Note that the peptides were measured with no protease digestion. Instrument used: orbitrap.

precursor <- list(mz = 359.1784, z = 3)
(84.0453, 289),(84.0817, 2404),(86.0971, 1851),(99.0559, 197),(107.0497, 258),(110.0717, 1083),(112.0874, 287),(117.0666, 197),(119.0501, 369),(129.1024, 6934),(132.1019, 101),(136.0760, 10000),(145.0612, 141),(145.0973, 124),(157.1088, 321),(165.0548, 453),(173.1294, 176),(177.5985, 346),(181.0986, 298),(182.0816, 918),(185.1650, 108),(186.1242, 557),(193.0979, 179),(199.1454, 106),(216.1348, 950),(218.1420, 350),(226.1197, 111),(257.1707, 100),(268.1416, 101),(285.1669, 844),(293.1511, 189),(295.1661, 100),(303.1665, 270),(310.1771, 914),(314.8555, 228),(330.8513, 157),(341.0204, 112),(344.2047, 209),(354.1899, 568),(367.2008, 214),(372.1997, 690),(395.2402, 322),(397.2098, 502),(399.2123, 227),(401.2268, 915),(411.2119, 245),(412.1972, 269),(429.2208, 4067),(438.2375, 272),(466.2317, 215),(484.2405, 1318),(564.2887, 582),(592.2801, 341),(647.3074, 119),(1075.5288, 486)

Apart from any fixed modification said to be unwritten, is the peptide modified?
None.

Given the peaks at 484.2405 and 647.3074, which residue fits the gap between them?
The gap is 163.0669, which matches tyrosine (Y), residue mass 163.0633.

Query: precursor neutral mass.
Computed: 1074.513 Da. Method: (m/z − 1.00728) × 3.

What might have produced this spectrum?
RQSGYSSKY [0.99]

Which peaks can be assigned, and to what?
84.0453 Imm-Q-NH3
84.0817 Imm-K-NH3
112.0874 Imm-R-NH3
117.0666 int(SG-CO)
136.0760 Imm-Y
145.0612 int(SG)
177.5985 b3-H2O++
182.0816 y1
216.1348 int(SK)
257.1707 a2
268.1416 b2-NH3
285.1669 b2
293.1511 y2-NH3
303.1665 int(SSK)
310.1771 y2
344.2047 a3
354.1899 b3-H2O
372.1997 b3
397.2098 y3
401.2268 a4
411.2119 b4-H2O
412.1972 b4-NH3
429.2208 b4
466.2317 y4-H2O
484.2405 y4
564.2887 a5
592.2801 b5
647.3074 y5

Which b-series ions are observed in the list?
b2, b3, b4 and b5.

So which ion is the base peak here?
The peak at m/z 136.0760 is Imm-Y: the immonium ion of tyrosine.

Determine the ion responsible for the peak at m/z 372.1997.
You are looking at b3 at m/z 372.1997, which corresponds to the first 3 residues (RQS), charge 1+.

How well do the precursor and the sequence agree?
The mass error is +3.7 ppm, as the calculated m/z is 359.1771.